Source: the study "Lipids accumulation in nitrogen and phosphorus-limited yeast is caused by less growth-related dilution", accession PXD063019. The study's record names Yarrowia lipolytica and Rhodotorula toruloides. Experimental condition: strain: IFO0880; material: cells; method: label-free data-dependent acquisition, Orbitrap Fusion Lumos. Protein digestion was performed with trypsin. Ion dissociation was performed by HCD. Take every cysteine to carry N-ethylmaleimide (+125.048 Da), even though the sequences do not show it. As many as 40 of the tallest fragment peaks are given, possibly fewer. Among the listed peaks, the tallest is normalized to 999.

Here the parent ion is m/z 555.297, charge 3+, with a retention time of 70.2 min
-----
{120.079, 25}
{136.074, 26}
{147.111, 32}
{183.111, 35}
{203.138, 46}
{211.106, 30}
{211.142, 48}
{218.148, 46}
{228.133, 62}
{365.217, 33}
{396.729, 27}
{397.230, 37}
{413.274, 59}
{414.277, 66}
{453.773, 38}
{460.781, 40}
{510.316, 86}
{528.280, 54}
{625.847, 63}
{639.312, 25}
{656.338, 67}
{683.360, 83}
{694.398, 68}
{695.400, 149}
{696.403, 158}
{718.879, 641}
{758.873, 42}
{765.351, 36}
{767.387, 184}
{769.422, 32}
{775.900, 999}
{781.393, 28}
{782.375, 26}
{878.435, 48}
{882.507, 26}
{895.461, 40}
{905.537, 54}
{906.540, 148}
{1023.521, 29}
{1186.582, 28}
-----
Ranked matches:
1) INADRPDLLQYFAK (99%)
Formula: C76H118N20O22
Theoretical neutral mass: 1662.8730 Da
Explained intensity: 69%
Cleavages seen: 11 of 13
Residues the ladder does not order: R5-D7
Matched peaks:
-----
{120.079, 25} [imm. F]
{136.074, 26} [imm. Y]
{147.111, 32} [y1]
{183.111, 35} [y3++]
{203.138, 46} [none]
{211.106, 30} [b2-NH3]
{211.142, 48} [none]
{218.148, 46} [y2]
{228.133, 62} [b2]
{365.217, 33} [y3]
{396.729, 27} [none]
{397.230, 37} [none]
{413.274, 59} [none]
{414.277, 66} [none]
{453.773, 38} [none]
{460.781, 40} [none]
{510.316, 86} [none]
{528.280, 54} [y4]
{625.847, 63} [y10++]
{639.312, 25} [y5-NH3]
{656.338, 67} [y5]
{683.360, 83} [y11++]
{694.398, 68} [none]
{695.400, 149} [none]
{696.403, 158} [none]
{718.879, 641} [y12++]
{758.873, 42} [none]
{765.351, 36} [b7-NH3]
{767.387, 184} [y13-NH3++]
{769.422, 32} [y6]
{775.900, 999} [y13++]
{781.393, 28} [none]
{782.375, 26} [b7]
{878.435, 48} [b8-NH3]
{882.507, 26} [y7]
{895.461, 40} [b8]
{905.537, 54} [none]
{906.540, 148} [none]
{1023.521, 29} [none]
{1186.582, 28} [none]
-----